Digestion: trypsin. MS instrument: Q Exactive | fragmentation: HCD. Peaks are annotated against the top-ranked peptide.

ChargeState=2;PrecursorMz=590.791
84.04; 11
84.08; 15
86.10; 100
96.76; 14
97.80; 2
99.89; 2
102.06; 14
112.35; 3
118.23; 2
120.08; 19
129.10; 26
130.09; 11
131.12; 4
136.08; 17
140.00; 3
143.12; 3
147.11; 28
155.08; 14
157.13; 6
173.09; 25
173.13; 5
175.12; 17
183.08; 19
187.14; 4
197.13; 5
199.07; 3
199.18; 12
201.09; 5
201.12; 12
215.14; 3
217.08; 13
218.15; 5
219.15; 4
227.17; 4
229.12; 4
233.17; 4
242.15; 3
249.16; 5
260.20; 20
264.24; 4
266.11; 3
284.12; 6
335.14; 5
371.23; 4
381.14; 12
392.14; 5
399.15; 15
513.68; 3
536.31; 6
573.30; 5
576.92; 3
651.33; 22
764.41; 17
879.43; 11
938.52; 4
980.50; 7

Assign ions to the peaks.
y(1) 147.11
y(2) 260.20
y(4) 536.31
y(5) 651.33
y(6) 764.41
y(8) 980.50
b(2) 201.09
y(1)-H2O 129.10
y(1)-NH3 130.09
y(3)-H2O 371.23
b(2)-H2O 183.08
b(3)-H2O 284.12
b(4)-H2O 399.15
a(1) 102.06
a(2) 173.09
int TD-H2O 199.07
int DL-CO 201.12
int TD 217.08
int DL 229.12
int DFE 392.14
immonium E-H2O 84.04
immonium K-NH3 84.08
immonium L/I 86.10
immonium F 120.08

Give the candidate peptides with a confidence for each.
EATDLDFELK (confidence 99%)

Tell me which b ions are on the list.
b2.

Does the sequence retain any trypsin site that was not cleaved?
Zero missed sites.

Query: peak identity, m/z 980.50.
m/z 980.50 is identified as y(8), representing the last 8 residues (TDLDFELK), charge 1+.